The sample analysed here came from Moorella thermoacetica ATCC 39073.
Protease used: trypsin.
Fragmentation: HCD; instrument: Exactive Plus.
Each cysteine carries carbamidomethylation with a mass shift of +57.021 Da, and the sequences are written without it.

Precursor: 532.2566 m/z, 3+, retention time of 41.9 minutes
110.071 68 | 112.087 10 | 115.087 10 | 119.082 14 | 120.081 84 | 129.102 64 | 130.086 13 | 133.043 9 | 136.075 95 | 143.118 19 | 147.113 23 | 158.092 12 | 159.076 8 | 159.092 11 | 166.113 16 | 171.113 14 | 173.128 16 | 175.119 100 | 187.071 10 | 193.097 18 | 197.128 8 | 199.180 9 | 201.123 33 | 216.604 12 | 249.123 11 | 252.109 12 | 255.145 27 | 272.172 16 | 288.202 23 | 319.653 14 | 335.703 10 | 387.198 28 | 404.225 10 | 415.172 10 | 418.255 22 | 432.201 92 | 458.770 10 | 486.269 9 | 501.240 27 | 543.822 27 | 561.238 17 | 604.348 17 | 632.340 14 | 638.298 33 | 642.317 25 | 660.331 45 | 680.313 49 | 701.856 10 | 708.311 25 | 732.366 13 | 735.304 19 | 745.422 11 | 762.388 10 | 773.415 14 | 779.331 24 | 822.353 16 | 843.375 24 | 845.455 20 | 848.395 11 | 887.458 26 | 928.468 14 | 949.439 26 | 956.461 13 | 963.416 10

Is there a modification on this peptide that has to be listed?
Nope.

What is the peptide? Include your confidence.
TRDISSLNFEPCR
Confidence: 0.90

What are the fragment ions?
112.087 [R-NH3 immonium]; 120.081 [F immonium]; 133.043 [C(cam) immonium]; 158.092 [y1-NH3]; 175.119 [y1]; 216.604 [y3 2+]; 415.172 [y3-NH3]; 432.201 [y3]; 486.269 [b4]; 561.238 [y4]; 632.340 [a6]; 642.317 [b6-H2O]; 660.331 [b6]; 708.311 [y5]; 745.422 [a7]; 773.415 [b7]; 822.353 [y6]; 887.458 [b8]

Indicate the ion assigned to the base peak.
mz=175.119; ion=y1; description=the last residue (R), charge 1+